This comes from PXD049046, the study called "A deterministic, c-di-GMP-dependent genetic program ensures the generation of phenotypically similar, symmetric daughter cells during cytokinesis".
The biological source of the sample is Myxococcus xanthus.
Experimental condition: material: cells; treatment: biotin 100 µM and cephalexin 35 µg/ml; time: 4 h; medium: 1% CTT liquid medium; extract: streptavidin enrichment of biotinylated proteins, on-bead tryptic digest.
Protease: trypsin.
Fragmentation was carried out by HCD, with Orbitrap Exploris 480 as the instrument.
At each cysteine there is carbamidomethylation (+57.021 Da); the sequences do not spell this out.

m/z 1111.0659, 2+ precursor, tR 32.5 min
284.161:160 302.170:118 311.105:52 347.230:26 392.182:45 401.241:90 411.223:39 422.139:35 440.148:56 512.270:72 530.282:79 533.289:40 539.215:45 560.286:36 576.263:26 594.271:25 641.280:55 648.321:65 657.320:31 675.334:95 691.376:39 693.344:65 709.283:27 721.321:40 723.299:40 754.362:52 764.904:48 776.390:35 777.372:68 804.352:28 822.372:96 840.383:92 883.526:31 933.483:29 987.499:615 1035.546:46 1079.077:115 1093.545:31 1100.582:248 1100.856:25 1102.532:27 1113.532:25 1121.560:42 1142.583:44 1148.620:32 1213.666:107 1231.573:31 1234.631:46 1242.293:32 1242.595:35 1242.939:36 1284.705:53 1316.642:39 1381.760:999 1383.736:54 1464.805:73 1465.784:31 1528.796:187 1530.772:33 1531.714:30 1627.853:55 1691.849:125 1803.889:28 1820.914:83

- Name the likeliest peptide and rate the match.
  {"TSIVEYM[Oxidation]PALLPIEDADISK": "99%"}

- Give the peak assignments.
  b3-H2O 284.161, b3 302.170, int. YM[Oxidation] 311.105, y3 347.230, int. VEY 392.182, b4 401.241, int. EYM[Oxidation]-H2O 422.139, int. EYM[Oxidation] 440.148, b5-H2O 512.270, b5 530.282, y5 533.289, int. VEYM[Oxidation] 539.215, int. PIEDAD 641.280, y6 648.321, b6-H2O 675.334, y13++ 691.376, b6 693.344, y14++ 764.904, y7 777.372, b7-H2O 822.372, b7 840.383, y9 987.499, prec-CH4SO++ 1079.077, y10 1100.582, b10 1121.560, y11 1213.666, b11 1234.631, y12 1284.705, y13 1381.760, y14 1528.796, y15-CH4SO 1627.853, y15 1691.849, y16-NH3 1803.889, y16 1820.914

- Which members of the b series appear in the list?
  b3, b4, b5, b6, b7, b10 and b11.

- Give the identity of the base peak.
  Ion: y13. m/z: 1381.760. Corresponds to the last 13 residues (PALLPIEDADISK), charge 1+.

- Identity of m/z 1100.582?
  At m/z 1100.582 the ion is y10, which denotes the last 10 residues (LPIEDADISK), charge 1+.

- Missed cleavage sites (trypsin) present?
  Zero missed sites.